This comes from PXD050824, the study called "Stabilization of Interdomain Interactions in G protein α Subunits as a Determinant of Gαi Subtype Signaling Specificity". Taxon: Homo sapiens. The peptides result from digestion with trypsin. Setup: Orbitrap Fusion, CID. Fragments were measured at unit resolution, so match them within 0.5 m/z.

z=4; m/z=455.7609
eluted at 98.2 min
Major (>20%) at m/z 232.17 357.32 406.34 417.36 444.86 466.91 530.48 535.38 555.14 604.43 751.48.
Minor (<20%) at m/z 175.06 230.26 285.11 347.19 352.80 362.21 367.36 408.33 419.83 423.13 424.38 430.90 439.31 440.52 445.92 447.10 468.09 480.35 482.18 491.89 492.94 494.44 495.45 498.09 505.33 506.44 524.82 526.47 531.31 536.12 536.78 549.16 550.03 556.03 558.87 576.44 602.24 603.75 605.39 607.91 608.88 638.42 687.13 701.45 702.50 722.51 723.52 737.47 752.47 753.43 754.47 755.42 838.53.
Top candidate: [TMT6plex]-FAGVFHVEK[TMT6plex]N[Deamidated]GR (very strong, 99%)
Chemical formula: C78[13C]8H132N20[15N]2O21; From protein: CD44 antigen (CD44, P16070); Measured neutral mass: 1819.014 Da
Fragment ions:
175.06,y1+
232.17,y2+
347.19,y3+
352.80,y4++
357.32,y7+++
406.34,y8+++
417.36,y5++
444.86,b6++
466.91,y6++
494.44,b7++
505.33,b3+
506.44,b3+ iso1
530.48,b10+++
535.38,y7++
558.87,b8++
604.43,b4+
605.39,b4+ iso1
608.88,y8++
687.13,y10++
722.51,y11++
737.47,b9++
751.48,b5+
752.47,b5+ iso1